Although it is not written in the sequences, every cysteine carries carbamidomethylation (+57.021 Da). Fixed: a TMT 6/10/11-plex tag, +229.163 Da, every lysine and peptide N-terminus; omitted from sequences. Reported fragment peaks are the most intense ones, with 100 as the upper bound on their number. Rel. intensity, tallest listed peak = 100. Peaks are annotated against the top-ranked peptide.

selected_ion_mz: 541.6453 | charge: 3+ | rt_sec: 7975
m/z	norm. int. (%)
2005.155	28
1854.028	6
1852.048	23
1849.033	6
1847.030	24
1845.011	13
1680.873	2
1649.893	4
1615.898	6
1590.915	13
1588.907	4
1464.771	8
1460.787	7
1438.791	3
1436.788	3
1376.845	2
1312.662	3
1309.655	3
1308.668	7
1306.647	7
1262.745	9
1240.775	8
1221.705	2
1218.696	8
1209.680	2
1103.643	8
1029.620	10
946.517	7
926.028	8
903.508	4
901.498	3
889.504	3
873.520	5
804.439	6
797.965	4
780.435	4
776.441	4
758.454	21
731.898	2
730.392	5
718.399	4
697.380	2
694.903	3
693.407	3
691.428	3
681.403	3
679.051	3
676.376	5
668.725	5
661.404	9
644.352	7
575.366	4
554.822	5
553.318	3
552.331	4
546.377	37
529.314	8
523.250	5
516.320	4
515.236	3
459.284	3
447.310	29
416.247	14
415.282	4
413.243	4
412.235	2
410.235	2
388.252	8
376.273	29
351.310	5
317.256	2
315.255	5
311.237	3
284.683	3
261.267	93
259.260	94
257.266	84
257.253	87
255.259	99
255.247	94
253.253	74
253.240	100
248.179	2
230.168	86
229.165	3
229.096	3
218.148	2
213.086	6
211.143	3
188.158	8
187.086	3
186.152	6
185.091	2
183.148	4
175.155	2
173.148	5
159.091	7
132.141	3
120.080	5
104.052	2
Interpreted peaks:
mz,ion
376.273,y1
447.310,y2
575.366,y3
529.314,b3
676.376,b4
804.439,b5
315.255,a1
776.441,a5
104.052,imm. M
120.080,imm. F
230.168,tag ion
Peptide call: IGEFQMIQAK, highly likely
Monoisotopic mass: 1621.9267 Da
Mass error: -7.8 ppm
Backbone bonds with an ion: 6 of 9
Stretches of unproven order: I1-E3, M6-I7

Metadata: organism=Mytilus galloprovincialis. Recorded for this sample: material: oocytes; multiplexed conditions: seawater control, DMSO 1.5 M, ethylene glycol 1.5 M, each cryoprotectant with flash freezing or monitored slow freezing; fraction: 7. For digestion, trypsin was used. Recorded on LTQ Orbitrap Elite.